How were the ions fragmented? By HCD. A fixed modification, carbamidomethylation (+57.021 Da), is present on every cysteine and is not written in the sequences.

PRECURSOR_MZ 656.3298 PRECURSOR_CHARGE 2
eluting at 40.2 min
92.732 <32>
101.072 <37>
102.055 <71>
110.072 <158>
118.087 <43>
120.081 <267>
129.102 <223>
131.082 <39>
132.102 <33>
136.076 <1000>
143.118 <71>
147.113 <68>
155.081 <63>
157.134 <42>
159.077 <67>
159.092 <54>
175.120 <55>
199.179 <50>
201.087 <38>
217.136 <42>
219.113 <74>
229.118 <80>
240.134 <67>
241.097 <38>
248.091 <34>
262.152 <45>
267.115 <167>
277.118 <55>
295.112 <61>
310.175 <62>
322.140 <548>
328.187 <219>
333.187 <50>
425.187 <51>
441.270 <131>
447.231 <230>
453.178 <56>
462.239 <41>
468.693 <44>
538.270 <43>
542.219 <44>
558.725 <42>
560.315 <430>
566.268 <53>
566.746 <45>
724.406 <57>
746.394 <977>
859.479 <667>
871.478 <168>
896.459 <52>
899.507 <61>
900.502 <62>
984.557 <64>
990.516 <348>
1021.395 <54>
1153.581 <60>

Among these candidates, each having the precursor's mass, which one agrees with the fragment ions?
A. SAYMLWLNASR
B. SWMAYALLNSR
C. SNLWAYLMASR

The answer is SAYMLWLNASR, option A. Matching the b and y ions to the spectrum gives 13 for A, 2 for B and 3 for C.

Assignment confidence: 99%
Peak assignments:
ion	m/z
y1	175.120
y2	262.152
y3	333.187
y4	447.231
y5	560.315
y6	746.394
y7	859.479
y8	990.516
y9	1153.581
b2	159.077
b3	322.140
b4	453.178
b5	566.268
a2	131.082
a4	425.187
a5	538.270
internal-YM-CO	267.115
internal-YM	295.112
immonium Y	136.076
immonium W	159.092